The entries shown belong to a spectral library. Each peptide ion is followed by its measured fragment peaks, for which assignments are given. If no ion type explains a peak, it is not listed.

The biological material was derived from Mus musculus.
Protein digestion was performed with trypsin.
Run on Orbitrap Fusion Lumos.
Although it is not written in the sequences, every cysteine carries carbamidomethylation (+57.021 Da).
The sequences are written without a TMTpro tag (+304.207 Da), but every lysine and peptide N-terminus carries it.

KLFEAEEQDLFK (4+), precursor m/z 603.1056
101.072 24 Q immonium
102.056 41 E immonium
120.081 86 F immonium
201.090 11 internal EA
240.100 15 internal EQ-H2O
258.108 15 internal EQ
305.218 20 tag ion
425.806 28 b2^2+
451.322 97 y1
499.337 41 b3^2+
563.862 86 b4^2+
598.390 100 y2
599.386 74 b5^2+
663.901 87 b6^2+
728.427 37 b7^2+
849.965 37 b9^2+
Posterior probability: 99%

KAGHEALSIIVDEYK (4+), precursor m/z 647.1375
102.055 12 E immonium
110.072 20 H immonium
136.077 20 Y immonium
305.216 12 tag ion
334.885 14 b4^3+
344.146 10 internal VDE
377.901 33 b5^3+
401.577 50 b6^3+
433.286 13 b3^2+
451.322 100 y1
468.283 23 b8^3+
501.825 22 b4^2+
566.343 17 b5^2+
601.861 22 b6^2+
614.386 25 y2
658.405 15 b7^2+
692.411 8 y9^2+
692.919 32 b8-H2O^2+
693.412 22 b8-NH3^2+
701.923 17 b8^2+
858.450 14 y4
Posterior probability: 99%